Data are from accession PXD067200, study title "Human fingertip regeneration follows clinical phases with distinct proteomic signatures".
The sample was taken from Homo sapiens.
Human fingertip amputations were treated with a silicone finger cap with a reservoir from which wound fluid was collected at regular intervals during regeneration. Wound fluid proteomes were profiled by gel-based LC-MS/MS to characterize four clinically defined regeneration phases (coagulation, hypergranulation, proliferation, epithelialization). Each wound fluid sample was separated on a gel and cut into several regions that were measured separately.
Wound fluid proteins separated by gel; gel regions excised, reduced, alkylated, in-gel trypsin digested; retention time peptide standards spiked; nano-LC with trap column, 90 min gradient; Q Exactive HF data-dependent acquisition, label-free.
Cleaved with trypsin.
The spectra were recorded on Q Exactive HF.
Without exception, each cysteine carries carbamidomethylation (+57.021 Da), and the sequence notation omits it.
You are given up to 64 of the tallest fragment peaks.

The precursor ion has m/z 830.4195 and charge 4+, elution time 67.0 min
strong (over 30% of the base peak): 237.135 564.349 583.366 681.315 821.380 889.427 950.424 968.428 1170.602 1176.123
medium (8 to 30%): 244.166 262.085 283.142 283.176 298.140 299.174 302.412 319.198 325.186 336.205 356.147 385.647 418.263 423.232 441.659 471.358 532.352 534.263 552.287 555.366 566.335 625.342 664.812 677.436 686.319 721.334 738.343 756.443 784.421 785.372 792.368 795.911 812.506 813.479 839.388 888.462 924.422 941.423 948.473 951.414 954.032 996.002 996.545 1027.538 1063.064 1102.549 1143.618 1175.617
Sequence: VHVSEEGTEPEAM(ox)LQ(deam)VLGPKPALPAGTEDTAK
Match confidence: 45%
Also possible: VHVSEEGTEPEAM(ox)LQVLGPKPALPAGTEDTAK at M+1 (45%)
Taxon: Homo sapiens
Explained peaks (top candidate): 237.135 = b2 | 283.176 = GPK internal | 298.140 = PEA internal | 319.198 = y3 | 336.205 = b3 | 356.147 = EPE internal | 423.232 = b4 | 534.263 = b5-H2O | 552.287 = b5 | 681.315 = b6 | 721.334 = y7 | 738.343 = b7 | 784.421 = y23 3+ | 792.368 = y8 | 821.380 = b8-H2O | 839.388 = b8 | 889.427 = y9 | 950.424 = b9-H2O | 954.032 = y19 2+ | 968.428 = b9 | 1027.538 = y20 2+ | 1063.064 = y21 2+ | 1170.602 = y12 | 1176.123 = y23 2+